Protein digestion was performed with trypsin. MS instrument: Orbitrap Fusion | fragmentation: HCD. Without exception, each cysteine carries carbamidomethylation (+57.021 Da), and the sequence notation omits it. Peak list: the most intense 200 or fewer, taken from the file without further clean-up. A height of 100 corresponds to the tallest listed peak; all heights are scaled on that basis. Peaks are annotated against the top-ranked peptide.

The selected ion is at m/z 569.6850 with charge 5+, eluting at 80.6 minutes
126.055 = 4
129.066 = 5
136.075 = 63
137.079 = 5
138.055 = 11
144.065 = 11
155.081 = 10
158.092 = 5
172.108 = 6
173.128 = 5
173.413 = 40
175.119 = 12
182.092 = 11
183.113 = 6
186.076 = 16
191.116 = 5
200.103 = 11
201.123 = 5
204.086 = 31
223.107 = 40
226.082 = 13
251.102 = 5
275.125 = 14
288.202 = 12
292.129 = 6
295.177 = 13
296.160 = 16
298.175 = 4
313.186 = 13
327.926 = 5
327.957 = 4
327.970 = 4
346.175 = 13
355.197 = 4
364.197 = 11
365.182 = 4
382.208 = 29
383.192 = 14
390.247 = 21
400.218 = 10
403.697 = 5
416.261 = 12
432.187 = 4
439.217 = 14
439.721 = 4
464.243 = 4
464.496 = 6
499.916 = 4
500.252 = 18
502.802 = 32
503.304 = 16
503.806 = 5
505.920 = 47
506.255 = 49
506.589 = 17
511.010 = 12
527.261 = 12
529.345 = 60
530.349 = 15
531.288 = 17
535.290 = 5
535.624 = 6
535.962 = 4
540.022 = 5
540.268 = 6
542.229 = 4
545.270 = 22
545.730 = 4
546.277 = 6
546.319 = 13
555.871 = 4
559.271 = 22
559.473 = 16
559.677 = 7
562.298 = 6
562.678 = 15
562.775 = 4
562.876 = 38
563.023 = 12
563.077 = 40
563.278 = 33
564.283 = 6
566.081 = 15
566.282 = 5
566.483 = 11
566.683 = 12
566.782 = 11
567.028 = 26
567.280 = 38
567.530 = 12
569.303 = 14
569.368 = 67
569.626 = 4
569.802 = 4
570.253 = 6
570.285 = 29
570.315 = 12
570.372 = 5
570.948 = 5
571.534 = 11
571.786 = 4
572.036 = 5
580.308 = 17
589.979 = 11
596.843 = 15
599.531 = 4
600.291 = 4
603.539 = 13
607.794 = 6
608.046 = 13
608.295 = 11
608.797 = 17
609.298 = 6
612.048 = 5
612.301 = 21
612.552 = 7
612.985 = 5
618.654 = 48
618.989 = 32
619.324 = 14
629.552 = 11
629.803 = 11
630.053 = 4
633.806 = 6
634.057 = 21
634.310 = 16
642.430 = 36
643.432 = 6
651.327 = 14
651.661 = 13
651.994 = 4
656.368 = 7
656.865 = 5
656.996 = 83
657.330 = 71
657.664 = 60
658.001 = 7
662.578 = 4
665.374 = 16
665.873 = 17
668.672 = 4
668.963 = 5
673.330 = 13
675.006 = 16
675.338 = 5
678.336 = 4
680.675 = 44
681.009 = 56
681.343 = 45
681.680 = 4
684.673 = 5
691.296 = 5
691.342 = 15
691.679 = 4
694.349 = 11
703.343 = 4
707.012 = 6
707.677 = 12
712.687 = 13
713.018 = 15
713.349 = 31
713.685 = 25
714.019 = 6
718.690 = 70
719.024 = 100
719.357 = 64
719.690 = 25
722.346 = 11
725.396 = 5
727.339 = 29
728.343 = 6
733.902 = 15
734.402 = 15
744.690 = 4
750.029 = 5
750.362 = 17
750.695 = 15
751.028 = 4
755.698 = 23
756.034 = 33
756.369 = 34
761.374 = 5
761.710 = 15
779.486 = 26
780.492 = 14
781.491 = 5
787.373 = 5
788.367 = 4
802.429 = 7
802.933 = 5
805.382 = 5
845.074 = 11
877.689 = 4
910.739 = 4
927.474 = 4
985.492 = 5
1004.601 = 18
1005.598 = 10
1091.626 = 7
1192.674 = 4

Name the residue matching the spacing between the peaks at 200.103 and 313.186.
Measured gap 113.083 versus residue mass 113.084: a match to leucine or isoleucine (L/I).

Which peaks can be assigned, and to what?
Imm-Y = 136.075, Imm-Y isotope = 137.079, y1-NH3 = 158.092, a2 = 172.108, internal-LS-CO = 173.128, y1 = 175.119, b2-H2O = 182.092, internal-LS-H2O = 183.113, b2 = 200.103, internal-LS = 201.123, internal-SY-CO = 223.107, internal-SY = 251.102, internal-HH = 275.125, y2 = 288.202, internal-YQ = 292.129, b3-H2O = 295.177, b3-NH3 = 296.160, b3 = 313.186, b4-H2O = 382.208, b4-NH3 = 383.192, y6++ = 390.247, b4 = 400.218, y3 = 416.261, y8++ = 502.802, y8++ isotope = 503.304, y8++ 2nd isotope = 503.806, y4 = 529.345, y4 isotope = 530.349, y13+++ = 535.290, y13+++ isotope = 535.624, y13+++ 2nd isotope = 535.962, b5-H2O = 545.270, b5-H2O isotope = 546.277, y9++ = 546.319, b5 = 563.278, b5 isotope = 564.283, prec-H2O^5 = 566.081, prec-NH3^5 = 566.282, prec-NH3^5 isotope = 566.483, prec-NH3^5 2nd isotope = 566.683, y10++ = 596.843, y15+++ = 618.654, y15+++ isotope = 618.989, y15+++ 2nd isotope = 619.324, y5 = 642.430, y5 isotope = 643.432, y11-H2O++ = 656.368, y11-H2O++ isotope = 656.865, y16+++ = 656.996, y16+++ isotope = 657.330, y16+++ 2nd isotope = 657.664, y16+++ 3rd isotope = 658.001, y11++ = 665.374, y11++ isotope = 665.873, b6-H2O = 673.330, y17+++ = 680.675, y17+++ isotope = 681.009, y17+++ 2nd isotope = 681.343, y17+++ 3rd isotope = 681.680, b6 = 691.342, y18+++ = 718.690, y18+++ isotope = 719.024, y18+++ 2nd isotope = 719.357, y18+++ 3rd isotope = 719.690, y12++ = 733.902, y12++ isotope = 734.402, y19+++ = 761.374, y6 = 779.486, y6 isotope = 780.492, y6 2nd isotope = 781.491, b7-H2O = 787.373, y13++ = 802.429, y13++ isotope = 802.933, b7 = 805.382, y15++ = 927.474, y8 = 1004.601, y8 isotope = 1005.598, y9 = 1091.626, y10 = 1192.674

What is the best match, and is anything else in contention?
{"QALSYQNADSYHHHTSPQHLLQIR": 0.99}

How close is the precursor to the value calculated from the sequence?
+1.2 ppm, based on a calculated m/z of 569.6843.

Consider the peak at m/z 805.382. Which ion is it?
Ion: b7. m/z: 805.382. Corresponds to the first 7 residues (QALSYQN), charge 1+.

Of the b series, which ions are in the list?
b2, b3, b4, b5, b6 and b7.

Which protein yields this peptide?
Serine/threonine-protein kinase SIK3 (SIK3, Q9Y2K2), residues 1043 to 1066.